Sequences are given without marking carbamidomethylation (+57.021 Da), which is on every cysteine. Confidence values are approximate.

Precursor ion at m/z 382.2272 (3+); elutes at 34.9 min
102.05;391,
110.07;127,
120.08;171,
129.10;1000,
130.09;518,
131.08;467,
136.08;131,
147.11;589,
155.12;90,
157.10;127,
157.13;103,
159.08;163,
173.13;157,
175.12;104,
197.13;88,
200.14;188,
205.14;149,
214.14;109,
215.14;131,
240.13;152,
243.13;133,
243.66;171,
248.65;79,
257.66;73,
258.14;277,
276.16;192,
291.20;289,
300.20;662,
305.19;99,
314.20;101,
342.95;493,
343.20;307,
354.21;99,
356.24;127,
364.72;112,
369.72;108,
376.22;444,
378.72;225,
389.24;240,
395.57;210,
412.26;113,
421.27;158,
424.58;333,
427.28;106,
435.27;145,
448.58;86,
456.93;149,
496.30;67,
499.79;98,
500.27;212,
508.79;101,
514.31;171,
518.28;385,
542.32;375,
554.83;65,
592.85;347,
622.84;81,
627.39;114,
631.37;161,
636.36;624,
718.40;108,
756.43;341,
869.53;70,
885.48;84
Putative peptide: ARKASLEIEK 75% / ARKASLELEK 25%
These differ only by I and L, which have the same mass.
Observed mass: 1143.660 Da
Peak identities for the first candidate:
147.11: y1
276.16: y2
389.24: y3
518.28: y4
631.37: y5
718.40: y6
356.24: b3
427.28: b4
214.14: b4++
514.31: b5
257.66: b5++
627.39: b6
314.20: b6++
756.43: b7
378.72: b7++
869.53: b8
435.27: b8++
499.79: b9++
129.10: y1-H2O
130.09: y1-NH3
258.14: y2-H2O
500.27: y4-H2O
205.14: b4-H2O++
496.30: b5-H2O
248.65: b5-H2O++
305.19: b6-H2O++
369.72: b7-H2O++
376.22: prec-H2O+++
102.05: immonium E

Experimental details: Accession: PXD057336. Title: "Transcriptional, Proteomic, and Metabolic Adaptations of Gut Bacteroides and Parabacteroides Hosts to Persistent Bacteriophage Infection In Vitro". Protease: trypsin. How were the spectra acquired? On Orbitrap Exploris 480, using HCD.